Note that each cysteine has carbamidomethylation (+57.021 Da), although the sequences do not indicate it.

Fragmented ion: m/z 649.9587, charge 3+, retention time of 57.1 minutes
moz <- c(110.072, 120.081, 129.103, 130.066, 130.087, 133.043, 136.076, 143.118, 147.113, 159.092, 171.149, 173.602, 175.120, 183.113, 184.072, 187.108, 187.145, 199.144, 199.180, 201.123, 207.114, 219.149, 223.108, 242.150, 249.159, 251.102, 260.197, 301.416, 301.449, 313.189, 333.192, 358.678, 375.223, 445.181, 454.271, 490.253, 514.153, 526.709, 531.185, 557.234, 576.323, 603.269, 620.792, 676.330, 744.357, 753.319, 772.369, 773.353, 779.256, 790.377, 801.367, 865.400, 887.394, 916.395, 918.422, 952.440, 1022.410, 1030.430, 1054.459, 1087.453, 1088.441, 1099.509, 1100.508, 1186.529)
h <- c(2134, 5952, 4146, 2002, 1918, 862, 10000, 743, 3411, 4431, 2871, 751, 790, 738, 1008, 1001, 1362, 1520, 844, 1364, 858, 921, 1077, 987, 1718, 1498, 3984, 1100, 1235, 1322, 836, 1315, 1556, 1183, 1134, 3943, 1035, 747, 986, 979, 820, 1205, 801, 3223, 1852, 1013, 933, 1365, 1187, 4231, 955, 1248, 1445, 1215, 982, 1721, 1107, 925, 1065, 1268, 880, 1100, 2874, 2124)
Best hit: YSGHWLGDNGANWN[+0.9840]DIK - very strong
Modifications: deamidation on N14
Precursor error: -0.2 ppm
Share of listed intensity explained: 53%
Backbone bonds with an ion: 13 of 16
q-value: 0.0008
Protein match: Sucrase-isomaltase, intestinal (si, A0AC58HWA7)
Location: 584-600
Neutral mass: 1946.854 Da
Fragment matches:
m/z 147.11: y1
m/z 260.20: y2
m/z 375.22: y3
m/z 490.25: y4
m/z 676.33: y5
m/z 790.38: y6
m/z 918.42: y8
m/z 251.10: b2
m/z 445.18: b4
m/z 744.36: b6
m/z 801.37: b7
m/z 916.40: b8
m/z 1030.43: b9
m/z 1087.45: b10
m/z 129.10: y1-H2O
m/z 130.09: y1-NH3
m/z 772.37: y6-H2O
m/z 773.35: y6-NH3
m/z 1186.53: y11-H2O
m/z 223.11: a2
m/z 531.19: internal NWN[+0.9840]D
m/z 110.07: imm. H
m/z 136.08: imm. Y
m/z 159.09: imm. W

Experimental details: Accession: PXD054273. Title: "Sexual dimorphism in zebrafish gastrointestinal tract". Sample species: Danio rerio. Sample details: material: gastrointestinal tract. Proteolytic enzyme: trypsin. Fragmentation by HCD; spectra measured on Q Exactive HF.